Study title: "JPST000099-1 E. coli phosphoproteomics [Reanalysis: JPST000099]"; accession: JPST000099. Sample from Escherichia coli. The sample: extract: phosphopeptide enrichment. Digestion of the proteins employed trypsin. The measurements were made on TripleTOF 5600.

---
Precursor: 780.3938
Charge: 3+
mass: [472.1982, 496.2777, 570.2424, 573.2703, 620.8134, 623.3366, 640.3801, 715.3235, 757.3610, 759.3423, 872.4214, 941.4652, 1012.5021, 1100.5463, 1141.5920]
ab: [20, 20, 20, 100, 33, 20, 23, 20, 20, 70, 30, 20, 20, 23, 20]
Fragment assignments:
ion	m/z
y5	573.2703
y6 +W	759.3423
y7 +L	872.4214
b9	941.4652
b10 +A	1012.5021
Possible peptides:
#1 LIDQGDDAIAEVLNLWPDADR - 0.90
Modified residues: none
Molecular formula: C102H159N27O36
Calculated mass: 2338.1441 Da
Bonds covered: 5 of 20
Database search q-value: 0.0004
Protein match: Dual-action ribosomal maturation protein DarP (darP, P0A8X1)
Species: Escherichia coli
Residues whose order the peaks leave open: L1-I9, E11-N14, P17-R21